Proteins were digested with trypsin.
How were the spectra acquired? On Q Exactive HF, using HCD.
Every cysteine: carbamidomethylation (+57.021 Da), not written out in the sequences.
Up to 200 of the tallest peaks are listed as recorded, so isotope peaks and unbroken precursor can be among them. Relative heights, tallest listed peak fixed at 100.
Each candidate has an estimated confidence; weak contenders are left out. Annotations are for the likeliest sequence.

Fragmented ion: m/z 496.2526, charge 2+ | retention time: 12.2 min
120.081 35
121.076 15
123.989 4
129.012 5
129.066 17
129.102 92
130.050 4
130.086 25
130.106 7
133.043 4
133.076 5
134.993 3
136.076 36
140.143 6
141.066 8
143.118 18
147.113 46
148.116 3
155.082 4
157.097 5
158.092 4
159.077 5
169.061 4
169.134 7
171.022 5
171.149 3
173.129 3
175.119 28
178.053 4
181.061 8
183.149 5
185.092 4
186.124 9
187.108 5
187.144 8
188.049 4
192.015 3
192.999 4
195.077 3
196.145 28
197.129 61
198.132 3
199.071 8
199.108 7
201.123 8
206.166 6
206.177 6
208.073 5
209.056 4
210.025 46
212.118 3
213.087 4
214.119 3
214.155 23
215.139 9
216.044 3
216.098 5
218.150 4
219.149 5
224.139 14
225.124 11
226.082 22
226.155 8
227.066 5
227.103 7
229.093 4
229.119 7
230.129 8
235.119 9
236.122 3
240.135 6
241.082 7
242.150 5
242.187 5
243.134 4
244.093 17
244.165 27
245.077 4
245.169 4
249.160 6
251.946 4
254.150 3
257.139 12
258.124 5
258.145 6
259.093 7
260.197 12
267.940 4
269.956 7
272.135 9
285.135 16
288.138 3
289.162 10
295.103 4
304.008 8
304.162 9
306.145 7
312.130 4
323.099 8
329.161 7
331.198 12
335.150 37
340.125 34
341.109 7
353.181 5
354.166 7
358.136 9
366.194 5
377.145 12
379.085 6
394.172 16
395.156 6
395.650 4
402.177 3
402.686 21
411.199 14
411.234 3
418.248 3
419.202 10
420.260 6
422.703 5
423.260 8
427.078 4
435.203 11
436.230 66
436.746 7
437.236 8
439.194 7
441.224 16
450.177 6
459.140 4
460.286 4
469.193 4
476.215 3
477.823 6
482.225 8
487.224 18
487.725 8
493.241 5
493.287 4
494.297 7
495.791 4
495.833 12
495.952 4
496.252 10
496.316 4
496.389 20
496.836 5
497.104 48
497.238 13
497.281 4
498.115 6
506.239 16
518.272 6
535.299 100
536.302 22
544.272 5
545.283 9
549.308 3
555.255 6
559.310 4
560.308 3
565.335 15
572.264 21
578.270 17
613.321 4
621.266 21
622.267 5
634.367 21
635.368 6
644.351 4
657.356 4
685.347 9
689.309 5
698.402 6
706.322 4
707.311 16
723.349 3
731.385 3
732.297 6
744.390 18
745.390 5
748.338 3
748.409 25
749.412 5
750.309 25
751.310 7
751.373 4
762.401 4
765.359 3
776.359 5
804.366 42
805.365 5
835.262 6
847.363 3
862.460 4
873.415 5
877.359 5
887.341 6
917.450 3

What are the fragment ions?
175.119 [y_1 +R], 289.162 [y_2 +N], 436.230 [y_3 +F], 535.299 [y_4 +V], 634.367 [y_5 +V], 748.409 [y_6 +N], 862.460 [y_7 +N], 244.093 [b_2 +EN], 358.136 [b_3 +N], 158.092 [y_1-NH3], 272.135 [y_2-NH3], 419.202 [y_3-NH3], 518.272 [y_4-NH3], 731.385 [y_6-NH3], 366.194 [y_6-NH3 2+], 226.082 [b_2-H2O], 227.066 [b_2-NH3], 340.125 [b_3-H2O], 341.109 [b_3-NH3], 439.194 [b_4-H2O], 216.098 [a_2], 496.252 [precursor 2+], 120.081 [Imm-F], 437.236 [y_3 isotope], 536.302 [y_4 isotope], 635.368 [y_5 isotope], 749.412 [y_6 isotope]

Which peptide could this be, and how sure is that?
  ENNVVFNR (firm)
Apparently also in the isolation window: HFVGMLPEKDCR, charge 3, m/z 496.91; its peaks: 285.135 [b_2], 335.150 [y_2], 441.224 [b_4], 450.177 [y_3], 572.264 [b_5], 578.270 [y_4], 685.347 [b_6], 707.311 [y_5], 804.366 [y_6], 917.450 [y_7]